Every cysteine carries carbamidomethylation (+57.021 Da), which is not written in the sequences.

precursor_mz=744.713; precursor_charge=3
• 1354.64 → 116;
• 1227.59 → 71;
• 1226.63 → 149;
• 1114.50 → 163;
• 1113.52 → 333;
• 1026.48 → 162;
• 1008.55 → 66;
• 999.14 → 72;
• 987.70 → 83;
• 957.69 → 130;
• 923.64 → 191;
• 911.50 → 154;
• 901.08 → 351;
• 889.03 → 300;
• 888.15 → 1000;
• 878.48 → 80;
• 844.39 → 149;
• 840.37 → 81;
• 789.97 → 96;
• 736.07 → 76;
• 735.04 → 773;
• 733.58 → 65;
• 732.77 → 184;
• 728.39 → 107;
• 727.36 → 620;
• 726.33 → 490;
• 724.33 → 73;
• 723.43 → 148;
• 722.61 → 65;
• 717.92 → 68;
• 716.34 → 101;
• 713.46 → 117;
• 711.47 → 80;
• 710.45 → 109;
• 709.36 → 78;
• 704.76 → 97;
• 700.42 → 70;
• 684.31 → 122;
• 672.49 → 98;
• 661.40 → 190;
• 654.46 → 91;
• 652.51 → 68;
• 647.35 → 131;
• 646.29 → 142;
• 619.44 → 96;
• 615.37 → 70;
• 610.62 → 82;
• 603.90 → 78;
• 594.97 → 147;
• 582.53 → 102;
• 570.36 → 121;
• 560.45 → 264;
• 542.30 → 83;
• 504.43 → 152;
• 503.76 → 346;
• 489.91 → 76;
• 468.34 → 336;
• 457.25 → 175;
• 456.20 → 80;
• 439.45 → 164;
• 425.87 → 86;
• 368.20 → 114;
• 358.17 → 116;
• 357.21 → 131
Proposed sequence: LRAELASHGALSDSNYDITAK - almost certain
Modifications: none
Chemical formula: C95H154N28O34
Cleavages seen: 12 of 20
Protein match: Uncharacterized protein (CHLRE_12g525150v5, A0A2K3D4C3)
Protein's organism: Chlamydomonas reinhardtii
Neutral mass: 2231.117 Da
Fragment assignments:
ion	m/z
y8 2+	456.20
b9 2+	468.34
b10 2+	503.76
b11 2+	560.45
b12 2+	603.90
b13-H2O 2+	652.51
b6	654.46
b13 2+	661.40
b19 3+	672.49
b14 2+	704.76
y6	710.45
a7	713.46
b7-H2O	723.43
y15 2+	789.97
b8	878.48
b17 2+	901.08
y8	911.50
b18 2+	957.69
b19-H2O 2+	999.14
y9	1026.48
y10	1113.52
y10 isotope	1114.50
y11	1226.63
y11 isotope	1227.59
y13	1354.64

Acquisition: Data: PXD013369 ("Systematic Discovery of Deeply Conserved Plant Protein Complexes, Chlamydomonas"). The sample was sourced from Chlamydomonas reinhardtii. Sample conditions: run type: fraction series; material: whole cells; fraction: 50. Protein cleavage by trypsin. Fragmentation method: CID. Fragments were measured at unit resolution, so match them within 0.5 m/z.